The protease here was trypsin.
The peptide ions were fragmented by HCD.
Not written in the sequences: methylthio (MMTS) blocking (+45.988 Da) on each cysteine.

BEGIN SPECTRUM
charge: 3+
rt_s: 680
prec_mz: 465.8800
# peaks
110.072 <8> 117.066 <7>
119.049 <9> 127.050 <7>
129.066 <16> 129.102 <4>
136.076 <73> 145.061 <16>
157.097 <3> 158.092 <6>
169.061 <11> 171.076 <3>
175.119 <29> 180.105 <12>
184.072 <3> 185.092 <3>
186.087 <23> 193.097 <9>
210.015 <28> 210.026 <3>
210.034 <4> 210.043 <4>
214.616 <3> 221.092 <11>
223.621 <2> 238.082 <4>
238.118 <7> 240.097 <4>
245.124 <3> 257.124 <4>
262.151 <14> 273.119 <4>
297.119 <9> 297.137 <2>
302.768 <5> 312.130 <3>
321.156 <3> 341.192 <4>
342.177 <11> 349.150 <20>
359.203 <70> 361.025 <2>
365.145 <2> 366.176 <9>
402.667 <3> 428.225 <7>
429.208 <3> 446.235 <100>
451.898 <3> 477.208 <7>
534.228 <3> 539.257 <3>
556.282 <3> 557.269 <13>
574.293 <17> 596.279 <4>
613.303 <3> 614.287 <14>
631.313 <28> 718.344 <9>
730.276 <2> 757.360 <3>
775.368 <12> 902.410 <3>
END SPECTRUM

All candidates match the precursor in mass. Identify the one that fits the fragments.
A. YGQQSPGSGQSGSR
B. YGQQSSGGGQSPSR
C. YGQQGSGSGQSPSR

C, peptide YGQQGSGSGQSPSR. Matched b and y fragment ions: 5 for A, 11 for B and 14 for C.

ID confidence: firm, 99%
Labelled peaks: 117.066 internal-GS-CO, 127.050 internal-GS-H2O, 136.076 imm. Y, 145.061 internal-GS, 157.097 internal-SP-CO, 158.092 y1-NH3, 175.119 y1, 180.105 y3++, 185.092 internal-SP, 186.087 internal-GQ, 193.097 a2, 214.616 y4-H2O++, 221.092 b2, 223.621 y4++, 245.124 y2-NH3, 257.124 internal-QQ, 262.151 y2, 273.119 internal-QGS, 321.156 a3, 341.192 y3-H2O, 342.177 y3-NH3, 349.150 b3, 359.203 y3, 428.225 y4-H2O, 429.208 y4-NH3, 446.235 y4, 477.208 b4, 534.228 b5, 556.282 y5-H2O, 557.269 y5-NH3, 574.293 y5, 613.303 y6-H2O, 614.287 y6-NH3, 631.313 y6, 718.344 y7, 757.360 y8-H2O, 775.368 y8